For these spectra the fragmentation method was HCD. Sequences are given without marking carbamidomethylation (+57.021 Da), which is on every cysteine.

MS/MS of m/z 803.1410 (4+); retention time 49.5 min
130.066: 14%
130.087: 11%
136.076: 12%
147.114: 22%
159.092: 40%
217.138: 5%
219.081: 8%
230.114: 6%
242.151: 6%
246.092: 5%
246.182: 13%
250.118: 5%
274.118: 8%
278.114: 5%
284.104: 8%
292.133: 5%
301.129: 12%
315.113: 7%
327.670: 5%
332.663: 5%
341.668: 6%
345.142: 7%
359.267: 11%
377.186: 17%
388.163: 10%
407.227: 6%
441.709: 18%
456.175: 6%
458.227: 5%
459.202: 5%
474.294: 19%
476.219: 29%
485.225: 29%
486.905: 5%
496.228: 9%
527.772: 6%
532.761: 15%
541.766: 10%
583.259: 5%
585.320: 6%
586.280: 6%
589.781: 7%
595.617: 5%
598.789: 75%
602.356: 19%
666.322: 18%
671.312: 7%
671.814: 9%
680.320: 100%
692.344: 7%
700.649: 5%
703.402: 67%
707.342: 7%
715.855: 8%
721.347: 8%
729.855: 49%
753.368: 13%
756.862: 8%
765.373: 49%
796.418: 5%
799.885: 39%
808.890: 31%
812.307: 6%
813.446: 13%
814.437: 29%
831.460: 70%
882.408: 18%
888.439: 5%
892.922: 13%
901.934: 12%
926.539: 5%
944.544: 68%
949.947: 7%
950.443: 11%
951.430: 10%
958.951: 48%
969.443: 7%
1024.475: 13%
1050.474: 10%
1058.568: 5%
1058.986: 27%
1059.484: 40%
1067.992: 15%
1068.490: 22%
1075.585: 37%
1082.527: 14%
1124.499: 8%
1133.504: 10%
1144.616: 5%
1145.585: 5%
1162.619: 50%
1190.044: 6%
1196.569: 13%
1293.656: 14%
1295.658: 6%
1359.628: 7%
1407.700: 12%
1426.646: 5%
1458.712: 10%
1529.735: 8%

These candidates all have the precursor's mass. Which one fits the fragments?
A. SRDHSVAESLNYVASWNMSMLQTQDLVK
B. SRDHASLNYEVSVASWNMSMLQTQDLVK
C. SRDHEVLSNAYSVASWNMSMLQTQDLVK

Candidate A. Matched b and y fragment ions: 40 for A, 27 for B and 27 for C.

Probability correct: 0.99
Peak annotations: [(147.114, "y1"), (246.182, "y2"), (359.267, "y3"), (474.294, "y4"), (602.356, "y5"), (703.402, "y6"), (831.460, "y7"), (944.544, "y8"), (1075.585, "y9"), (1162.619, "y10"), (1293.656, "y11"), (1407.700, "y12"), (496.228, "b4"), (583.259, "b5"), (292.133, "b5++"), (341.668, "b6++"), (753.368, "b7"), (377.186, "b7++"), (882.408, "b8"), (441.709, "b8++"), (969.443, "b9"), (485.225, "b9++"), (1082.527, "b10"), (541.766, "b10++"), (1196.569, "b11"), (598.789, "b11++"), (1359.628, "b12"), (680.320, "b12++"), (1458.712, "b13"), (729.855, "b13++"), (486.905, "b13+++"), (1529.735, "b14"), (765.373, "b14++"), (808.890, "b15++"), (901.934, "b16++"), (958.951, "b17++"), (1024.475, "b18++"), (1067.992, "b19++"), (1133.504, "b20++"), (1190.044, "b21++"), (130.087, "y1-NH3"), (585.320, "y5-NH3"), (813.446, "y7-H2O"), (814.437, "y7-NH3"), (407.227, "y7-H2O++"), (926.539, "y8-H2O"), (1058.568, "y9-NH3"), (1144.616, "y10-H2O"), (1145.585, "y10-NH3"), (332.663, "b6-H2O++"), (951.430, "b9-H2O"), (476.219, "b9-H2O++"), (532.761, "b10-H2O++"), (589.781, "b11-H2O++"), (671.312, "b12-H2O++"), (671.814, "b12-NH3++"), (721.347, "b13-NH3++"), (756.862, "b14-NH3++"), (799.885, "b15-H2O++"), (892.922, "b16-H2O++"), (949.947, "b17-H2O++"), (950.443, "b17-NH3++"), (1058.986, "b19-H2O++"), (1059.484, "b19-NH3++"), (1124.499, "b20-H2O++"), (219.081, "int. MS"), (230.114, "int. QT"), (242.151, "int. LQ"), (246.092, "int. NM"), (250.118, "int. NY-CO"), (274.118, "int. SW"), (278.114, "int. NY"), (301.129, "int. WN"), (345.142, "int. TQD"), (388.163, "int. SWN"), (458.227, "int. TQDL"), (459.202, "int. ASWN"), (136.076, "imm. Y"), (159.092, "imm. W"), (1068.490, "b19++ isotope")]